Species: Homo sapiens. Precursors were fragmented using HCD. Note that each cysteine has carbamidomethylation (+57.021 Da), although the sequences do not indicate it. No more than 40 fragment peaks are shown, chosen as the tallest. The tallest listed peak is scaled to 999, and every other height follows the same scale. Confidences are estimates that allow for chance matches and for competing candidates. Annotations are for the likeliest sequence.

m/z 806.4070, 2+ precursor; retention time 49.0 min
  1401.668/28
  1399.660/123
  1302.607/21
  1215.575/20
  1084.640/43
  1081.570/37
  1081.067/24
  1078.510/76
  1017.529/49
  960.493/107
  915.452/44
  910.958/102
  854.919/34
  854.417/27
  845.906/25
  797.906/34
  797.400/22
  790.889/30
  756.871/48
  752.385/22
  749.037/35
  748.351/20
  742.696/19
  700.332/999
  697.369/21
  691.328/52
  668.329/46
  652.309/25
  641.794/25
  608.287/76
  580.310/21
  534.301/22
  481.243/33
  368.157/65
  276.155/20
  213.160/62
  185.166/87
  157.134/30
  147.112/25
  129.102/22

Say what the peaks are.
y1 +K = 147.112, y2 +E = 276.155, y6 = 752.385, y7 +Y = 915.452, y8 +Y = 1078.510, y9 +H = 1215.575, y9(2+) = 608.287, y10 +S = 1302.607, y11 +P = 1399.660, y11(2+) = 700.332, y12(2+) +L = 756.871, b2 +VL = 213.160, b5 +PSH = 534.301, b6 +Y = 697.369, y1-H2O = 129.102, y11-H2O(2+) = 691.328, y12-NH3(2+) = 748.351, a2 = 185.166, precursor-H2O(2+) = 797.400, precursor-NH3(2+) = 797.906

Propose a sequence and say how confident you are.
VLPSHYYESFLEK (0.99)

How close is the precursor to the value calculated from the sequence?
Calc. m/z 806.4063, error +0.9 ppm.